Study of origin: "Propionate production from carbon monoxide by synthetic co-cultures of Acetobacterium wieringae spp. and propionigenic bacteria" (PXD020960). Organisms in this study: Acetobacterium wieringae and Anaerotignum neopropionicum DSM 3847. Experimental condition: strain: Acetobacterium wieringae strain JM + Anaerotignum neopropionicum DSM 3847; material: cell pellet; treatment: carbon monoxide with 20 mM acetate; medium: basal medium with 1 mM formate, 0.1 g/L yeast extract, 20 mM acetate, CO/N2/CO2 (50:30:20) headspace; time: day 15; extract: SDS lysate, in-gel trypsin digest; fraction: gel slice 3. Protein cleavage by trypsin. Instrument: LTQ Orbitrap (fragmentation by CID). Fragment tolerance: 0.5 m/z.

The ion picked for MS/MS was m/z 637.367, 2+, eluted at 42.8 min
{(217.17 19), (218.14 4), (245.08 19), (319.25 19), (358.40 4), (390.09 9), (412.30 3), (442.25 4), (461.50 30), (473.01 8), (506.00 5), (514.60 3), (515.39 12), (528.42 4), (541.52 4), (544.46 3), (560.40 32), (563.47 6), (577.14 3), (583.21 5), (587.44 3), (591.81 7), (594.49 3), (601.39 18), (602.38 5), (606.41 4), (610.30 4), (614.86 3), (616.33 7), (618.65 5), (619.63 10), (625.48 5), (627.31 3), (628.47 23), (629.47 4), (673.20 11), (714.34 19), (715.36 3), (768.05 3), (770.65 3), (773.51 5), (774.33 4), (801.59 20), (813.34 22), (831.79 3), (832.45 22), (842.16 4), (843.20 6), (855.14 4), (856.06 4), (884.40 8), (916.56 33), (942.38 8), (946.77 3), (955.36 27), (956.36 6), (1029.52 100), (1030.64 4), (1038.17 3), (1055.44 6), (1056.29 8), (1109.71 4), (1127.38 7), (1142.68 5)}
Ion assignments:
319.25 → y3
390.09 → y4
461.50 → y5
560.40 → y6
673.20 → y7
801.59 → y8
916.56 → y9
1029.52 → y10
515.39 → y10^2
1142.68 → y11
245.08 → b2
473.01 → b4
601.39 → b5
714.34 → b6
813.34 → b7
884.40 → b8
955.36 → b9
1056.29 → b10
583.21 → b5-H2O
217.17 → a2
628.47 → precursor-H2O^2
602.38 → b5 13C
715.36 → b6 13C
956.36 → b9 13C
1030.64 → y10 13C
Putative peptide: MILDQIVAATAK [near certain, 99%]
Elemental formula: C56H100N14O17S
Theoretical neutral mass: 1272.7112 Da
Share of listed intensity explained: 71%
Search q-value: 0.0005
Protein: Indole-3-glycerol phosphate synthase (trpC, A0A1F2PMG2)
Taxon: Acetobacterium wieringae
Precursor neutral mass: 1272.719 Da
Order not fixed by the main ion series: A11-K12